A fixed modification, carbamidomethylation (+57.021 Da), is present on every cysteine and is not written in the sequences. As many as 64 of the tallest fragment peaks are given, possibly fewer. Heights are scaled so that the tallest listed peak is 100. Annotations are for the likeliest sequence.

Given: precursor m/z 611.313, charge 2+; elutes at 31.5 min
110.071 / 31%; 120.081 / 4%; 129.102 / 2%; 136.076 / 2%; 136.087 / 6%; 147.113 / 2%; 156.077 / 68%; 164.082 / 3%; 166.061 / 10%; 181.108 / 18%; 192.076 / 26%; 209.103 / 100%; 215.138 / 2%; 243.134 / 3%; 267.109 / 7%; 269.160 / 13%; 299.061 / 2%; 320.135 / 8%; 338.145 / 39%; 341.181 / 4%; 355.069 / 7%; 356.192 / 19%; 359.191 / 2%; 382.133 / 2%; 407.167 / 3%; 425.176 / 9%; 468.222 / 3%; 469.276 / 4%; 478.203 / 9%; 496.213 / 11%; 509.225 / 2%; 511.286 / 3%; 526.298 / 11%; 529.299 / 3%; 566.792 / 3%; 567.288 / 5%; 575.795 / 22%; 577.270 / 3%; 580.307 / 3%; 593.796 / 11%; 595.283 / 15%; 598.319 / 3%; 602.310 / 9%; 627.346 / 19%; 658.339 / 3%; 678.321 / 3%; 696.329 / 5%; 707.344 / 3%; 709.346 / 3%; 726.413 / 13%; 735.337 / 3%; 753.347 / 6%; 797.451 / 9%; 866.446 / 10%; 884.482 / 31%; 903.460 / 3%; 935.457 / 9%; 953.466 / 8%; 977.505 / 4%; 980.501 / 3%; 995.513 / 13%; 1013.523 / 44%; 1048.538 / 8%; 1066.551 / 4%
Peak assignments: {"y1": 156.077, "y2": 269.160, "y3": 356.192, "y4": 469.276, "y5": 526.298, "y6": 627.346, "y7": 726.413, "y8": 797.451, "y9": 884.482, "y10": 1013.523, "y11++": 575.795, "b2": 209.103, "b3": 338.145, "b4": 425.176, "b5": 496.213, "b6": 595.283, "b7": 696.329, "b8": 753.347, "b10": 953.466, "b11": 1066.551, "y10-H2O": 995.513, "y11-H2O++": 566.792, "b3-H2O": 320.135, "b4-H2O": 407.167, "b5-H2O": 478.203, "b6-H2O": 577.270, "b7-H2O": 678.321, "b8-H2O": 735.337, "b10-H2O": 935.457, "b11-H2O": 1048.538, "a2": 181.108, "a5": 468.222, "a6": 567.288, "precursor-H2O++": 602.310, "HE internal": 267.109, "SAVT internal": 359.191, "immonium H": 110.071}
Leading candidate: AHESAVTGLSLH, probability 0.99
Molecular formula: C52H84N16O18
Intensity explained: 82%
Backbone bonds with an ion: 11 of 11
Source protein: Pre-mRNA-processing factor 19 (PRPF19, Q9UMS4)
Species: Homo sapiens

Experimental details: The specimen is from Homo sapiens. Fragmentation was carried out by HCD.